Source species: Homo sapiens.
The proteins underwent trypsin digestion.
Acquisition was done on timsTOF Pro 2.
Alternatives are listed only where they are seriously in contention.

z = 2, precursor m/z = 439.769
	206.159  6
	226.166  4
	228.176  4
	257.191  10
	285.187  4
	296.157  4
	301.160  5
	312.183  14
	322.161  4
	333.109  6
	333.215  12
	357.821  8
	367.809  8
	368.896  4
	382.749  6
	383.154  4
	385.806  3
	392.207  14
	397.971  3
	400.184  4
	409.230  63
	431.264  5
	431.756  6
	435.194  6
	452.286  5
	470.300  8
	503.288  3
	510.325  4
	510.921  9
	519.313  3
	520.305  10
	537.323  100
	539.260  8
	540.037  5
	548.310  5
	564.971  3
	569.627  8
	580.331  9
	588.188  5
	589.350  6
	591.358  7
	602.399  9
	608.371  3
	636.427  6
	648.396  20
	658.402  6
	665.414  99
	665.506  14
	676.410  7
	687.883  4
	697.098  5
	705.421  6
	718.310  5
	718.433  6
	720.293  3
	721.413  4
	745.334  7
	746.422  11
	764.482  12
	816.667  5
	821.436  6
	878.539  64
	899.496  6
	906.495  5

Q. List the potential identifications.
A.
1. GGVKKPHR [99%]

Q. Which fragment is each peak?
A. 537.32 y4, 665.41 y5, 409.23 y3, 648.40 y5-NH3, 312.18 y2, 392.21 y3-NH3, 764.48 y6, 333.22 y5²⁺, 520.31 y4-NH3, 470.30 b5, 382.75 y6²⁺, 431.26 precursor-NH3²⁺, 519.31 y4-H2O

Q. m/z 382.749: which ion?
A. m/z 382.749 = y6²⁺; the last 6 residues (VKKPHR), charge 2+.